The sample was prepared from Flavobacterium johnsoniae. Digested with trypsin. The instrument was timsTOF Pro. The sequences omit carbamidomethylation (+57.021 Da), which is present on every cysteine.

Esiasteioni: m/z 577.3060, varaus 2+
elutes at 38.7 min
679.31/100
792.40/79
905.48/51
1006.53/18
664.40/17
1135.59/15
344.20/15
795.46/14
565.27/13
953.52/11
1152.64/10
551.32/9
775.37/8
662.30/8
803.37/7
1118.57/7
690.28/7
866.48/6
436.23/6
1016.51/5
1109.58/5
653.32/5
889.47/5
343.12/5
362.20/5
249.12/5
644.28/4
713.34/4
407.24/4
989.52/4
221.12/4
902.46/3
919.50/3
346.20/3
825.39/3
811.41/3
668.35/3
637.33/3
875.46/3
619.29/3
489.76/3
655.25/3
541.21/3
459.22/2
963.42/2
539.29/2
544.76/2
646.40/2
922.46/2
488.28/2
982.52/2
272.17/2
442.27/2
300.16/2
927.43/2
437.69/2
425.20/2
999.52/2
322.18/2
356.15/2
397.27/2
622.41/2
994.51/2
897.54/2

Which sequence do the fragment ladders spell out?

The precursor's neutral mass is 1152.597 Da, given m/z 577.3060 and charge 2+.

For the y series, read from the C-terminus and start from water plus a proton (19.018):
y2 322.18: +303.16 = perhaps F + R (order unknown)
y3 436.23: +114.05 = N
y4 565.27: +129.04 = E
y5 679.31: +114.04 = N
y6 792.40: +113.09 = L/I
y7 905.48: +113.08 = L/I
y8 1006.53: +101.05 = T
Going from the last y ion to the whole peptide (MH+): 147.07 = F

For the b series, read from the N-terminus and start from a proton (1.007):
b2 249.12: +248.11 = perhaps F + T (order unknown)
b3 362.20: +113.08 = L/I

Reading, N- to C-terminus: FTLLNEN(303.16 Da) (unresolved stretches are given as masses). Mass does not tell L from I, so L stands for either.

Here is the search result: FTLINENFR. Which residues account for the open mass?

Gap 303.16 -> FR (303.170)
Total: 1152.593 Da calculated, 1152.597 Da from the precursor.

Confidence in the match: 99%
Fragment annotation:
322.18	y2+
436.23	y3+
565.27	y4+
679.31	y5+
792.40	y6+
905.48	y7+
1006.53	y8+
249.12	b2+
362.20	b3+
662.30	y5-NH3+
775.37	y6-NH3+
989.52	y8-NH3+
344.20	b3-H2O+
442.27	int. TLIN